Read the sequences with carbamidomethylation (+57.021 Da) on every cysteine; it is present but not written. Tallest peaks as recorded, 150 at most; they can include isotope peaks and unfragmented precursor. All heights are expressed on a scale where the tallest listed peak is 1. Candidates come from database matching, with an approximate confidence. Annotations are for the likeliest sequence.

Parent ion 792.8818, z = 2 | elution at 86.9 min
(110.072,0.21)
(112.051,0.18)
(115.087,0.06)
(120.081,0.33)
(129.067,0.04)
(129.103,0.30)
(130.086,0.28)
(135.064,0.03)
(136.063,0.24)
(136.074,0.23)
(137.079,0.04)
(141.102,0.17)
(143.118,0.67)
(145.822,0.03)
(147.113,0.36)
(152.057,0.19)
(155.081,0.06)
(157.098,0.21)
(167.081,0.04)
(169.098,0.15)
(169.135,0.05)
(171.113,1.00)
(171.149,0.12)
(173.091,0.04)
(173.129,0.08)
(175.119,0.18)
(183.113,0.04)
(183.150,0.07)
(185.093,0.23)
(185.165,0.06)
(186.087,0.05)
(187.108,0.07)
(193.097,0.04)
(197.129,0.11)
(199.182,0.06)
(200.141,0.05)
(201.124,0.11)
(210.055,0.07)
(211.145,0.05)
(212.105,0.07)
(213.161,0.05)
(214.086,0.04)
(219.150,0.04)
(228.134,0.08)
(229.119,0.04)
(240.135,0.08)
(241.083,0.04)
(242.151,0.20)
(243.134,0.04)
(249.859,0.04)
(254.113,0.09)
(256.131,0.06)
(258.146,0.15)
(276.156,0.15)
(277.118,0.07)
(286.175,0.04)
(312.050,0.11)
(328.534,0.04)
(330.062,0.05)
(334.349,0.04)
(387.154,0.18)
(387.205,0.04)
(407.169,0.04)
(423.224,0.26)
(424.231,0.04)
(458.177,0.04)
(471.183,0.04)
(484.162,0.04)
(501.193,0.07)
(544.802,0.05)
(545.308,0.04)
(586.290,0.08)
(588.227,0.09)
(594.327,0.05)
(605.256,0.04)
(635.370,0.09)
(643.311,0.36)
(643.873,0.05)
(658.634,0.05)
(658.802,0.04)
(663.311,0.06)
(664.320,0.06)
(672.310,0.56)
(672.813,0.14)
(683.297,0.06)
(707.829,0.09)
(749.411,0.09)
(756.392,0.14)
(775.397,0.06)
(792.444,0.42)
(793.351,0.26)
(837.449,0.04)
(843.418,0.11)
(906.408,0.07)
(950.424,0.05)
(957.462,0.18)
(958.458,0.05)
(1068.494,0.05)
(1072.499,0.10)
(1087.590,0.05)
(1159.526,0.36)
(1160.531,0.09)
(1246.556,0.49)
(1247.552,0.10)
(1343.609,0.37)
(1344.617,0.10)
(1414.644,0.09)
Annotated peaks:
ion	m/z
y(1) +K	147.113
y(2) +E	276.156
y(3) +F	423.224
y(4) +Y	586.290
y(5) +G	643.311
y(6) +I	756.392
y(7) +S	843.418
y(8) +N	957.462
y(9) +D	1072.499
y(10) +S	1159.526
y(11) +S	1246.556
y(12) +P	1343.609
y(12)++	672.310
y(13) +A	1414.644
y(13)++	707.829
b(2) +AV	171.113
b(3) +A	242.151
y(1)-H2O	129.103
y(1)-NH3	130.086
y(2)-H2O	258.146
y(12)-H2O++	663.311
a(2)	143.118
internal-AP-CO	141.102
internal-PS-CO	157.098
internal-PS-H2O	167.081
internal-AP	169.098
internal-SI-CO	173.129
internal-SI-H2O	183.113
internal-PS	185.093
internal-SI	201.124
internal-APS	256.131
internal-FE	277.118
internal-PSSD	387.154
internal-PSSDN	501.193
internal-PSSDNS	588.227
imm. F	120.081
imm. Y	136.074
imm. Y isotope	137.079
y(3) isotope	424.231
y(12)++ isotope	672.813
y(8) isotope	958.458
y(10) isotope	1160.531
y(11) isotope	1247.552
y(12) isotope	1344.617
Peptide call: AVAPSSDNSIGYFEK
Reliability: 99%
Calculated mass: 1583.7468 Da | Mass error: +1.4 ppm | Intensity explained: 65% | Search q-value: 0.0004 | Species: Caenorhabditis elegans | Measured neutral mass: 1583.749 Da | Residues the ladder does not order: A1-V2

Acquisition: Organisms in this study: Caenorhabditis elegans and Homo sapiens. Cleaved with trypsin. Run on Q Exactive HF, fragmented with HCD.